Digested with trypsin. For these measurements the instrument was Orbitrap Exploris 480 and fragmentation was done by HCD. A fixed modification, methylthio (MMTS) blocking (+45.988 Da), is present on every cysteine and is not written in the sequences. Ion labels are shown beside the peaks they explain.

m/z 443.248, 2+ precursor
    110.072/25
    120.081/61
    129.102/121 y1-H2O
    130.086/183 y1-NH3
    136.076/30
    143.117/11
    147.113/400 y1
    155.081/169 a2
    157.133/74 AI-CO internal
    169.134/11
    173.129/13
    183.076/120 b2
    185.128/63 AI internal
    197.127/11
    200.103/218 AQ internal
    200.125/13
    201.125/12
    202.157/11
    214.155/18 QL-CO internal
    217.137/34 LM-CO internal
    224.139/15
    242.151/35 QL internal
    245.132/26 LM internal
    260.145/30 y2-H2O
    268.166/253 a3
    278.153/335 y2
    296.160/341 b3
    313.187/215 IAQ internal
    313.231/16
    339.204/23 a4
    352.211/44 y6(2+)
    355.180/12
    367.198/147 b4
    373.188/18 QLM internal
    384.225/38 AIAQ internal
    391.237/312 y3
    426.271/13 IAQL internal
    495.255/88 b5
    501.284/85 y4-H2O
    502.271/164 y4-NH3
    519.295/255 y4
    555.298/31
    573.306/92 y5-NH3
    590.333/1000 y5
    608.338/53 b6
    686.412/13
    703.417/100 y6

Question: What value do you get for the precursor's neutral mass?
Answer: Taking the proton mass 1.00728 off the m/z and then multiplying by 2 gives 884.481 Da.

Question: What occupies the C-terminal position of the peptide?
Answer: Residue: lysine (K).

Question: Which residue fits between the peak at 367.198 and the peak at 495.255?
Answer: Spacing 128.057 -> glutamine (Q), residue mass 128.059.

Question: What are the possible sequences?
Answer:
  (-17.03)-QAIAQLMK (0.99)

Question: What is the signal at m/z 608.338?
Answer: The signal at m/z 608.338 corresponds to b6, namely the first 6 residues (QAIAQL), charge 1+.

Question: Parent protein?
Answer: Bile acid-CoA:amino acid N-acyltransferase (Baat, Q63276), residues 339 to 346.

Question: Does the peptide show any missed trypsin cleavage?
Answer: Zero missed sites.

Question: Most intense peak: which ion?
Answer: m/z 590.333 corresponds to y5, i.e. the last 5 residues (AQLMK), charge 1+.